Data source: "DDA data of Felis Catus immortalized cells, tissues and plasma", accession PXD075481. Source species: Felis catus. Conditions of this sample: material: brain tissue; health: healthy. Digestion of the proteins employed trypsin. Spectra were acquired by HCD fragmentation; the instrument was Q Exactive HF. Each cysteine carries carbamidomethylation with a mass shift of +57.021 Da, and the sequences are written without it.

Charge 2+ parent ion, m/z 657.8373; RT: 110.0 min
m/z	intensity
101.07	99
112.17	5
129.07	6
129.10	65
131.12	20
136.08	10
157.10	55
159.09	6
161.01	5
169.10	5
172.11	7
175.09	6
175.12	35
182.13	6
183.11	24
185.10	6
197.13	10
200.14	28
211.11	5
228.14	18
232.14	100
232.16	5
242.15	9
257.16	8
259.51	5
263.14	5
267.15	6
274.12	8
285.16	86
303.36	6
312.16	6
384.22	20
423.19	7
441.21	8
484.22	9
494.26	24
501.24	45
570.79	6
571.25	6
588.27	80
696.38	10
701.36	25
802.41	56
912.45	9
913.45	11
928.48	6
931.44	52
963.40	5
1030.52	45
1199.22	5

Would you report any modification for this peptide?
Nope.

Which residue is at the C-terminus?
That is arginine (R).

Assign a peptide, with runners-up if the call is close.
GVQVETISPGDGR [very high]

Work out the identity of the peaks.
101.07: Q immonium | 129.10: a2 | 157.10: b2 | 175.12: y1 | 200.14: VQ-CO internal | 228.14: VQ internal | 232.14: y2 | 257.16: a3 | 267.15: b3-H2O | 285.16: b3 | 384.22: b4 | 484.22: y5-NH3 | 501.24: y5 | 570.79: y11-H2O(2+) | 588.27: y6 | 701.36: y7 | 802.41: y8 | 931.44: y9 | 1030.52: y10

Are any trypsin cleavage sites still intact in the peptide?
Count: 0.

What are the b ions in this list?
b2, b3 and b4.

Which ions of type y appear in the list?
y1, y2, y5, y6, y7, y8, y9 and y10.

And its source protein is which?
FKBP prolyl isomerase 1A (A0ABI8AG05), residues 2 to 14.